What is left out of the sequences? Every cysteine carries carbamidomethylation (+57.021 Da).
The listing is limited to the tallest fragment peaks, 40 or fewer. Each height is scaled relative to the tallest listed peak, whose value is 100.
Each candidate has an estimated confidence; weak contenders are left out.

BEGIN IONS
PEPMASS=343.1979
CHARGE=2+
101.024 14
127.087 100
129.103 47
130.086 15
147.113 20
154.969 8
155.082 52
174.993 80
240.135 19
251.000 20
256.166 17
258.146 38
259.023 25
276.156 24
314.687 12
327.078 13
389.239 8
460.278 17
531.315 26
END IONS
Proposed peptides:
#1 GPAAIQ[Deamidated]K	99%
Modifications: deamidation on Q6; Molecular formula: C30H52N8O10; Theoretical neutral mass: 684.3806 Da; Intensity explained: 71%; Cleavages seen: 6 of 6; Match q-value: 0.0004; Protein match: Keratin, type I cytoskeletal 9 (KRT9, P35527); Residues: 193-199; Taxon: Homo sapiens; Observed mass: 684.381 Da
Explained peaks:
147.113	y1 +K
276.156	y2 +Q[Deamidated]
389.239	y3 +I
460.278	y4 +A
531.315	y5 +A
314.687	y6(2+) +P
155.082	b2 +GP
129.103	y1-H2O
130.086	y1-NH3
258.146	y2-H2O
127.087	a2
240.135	internal PAA
256.166	internal AAI

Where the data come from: Sample source (organism): Rattus norvegicus. Conditions of this sample: method: nanoLC-MS/MS, data-dependent acquisition, label-free. Peptides were generated by digestion with trypsin.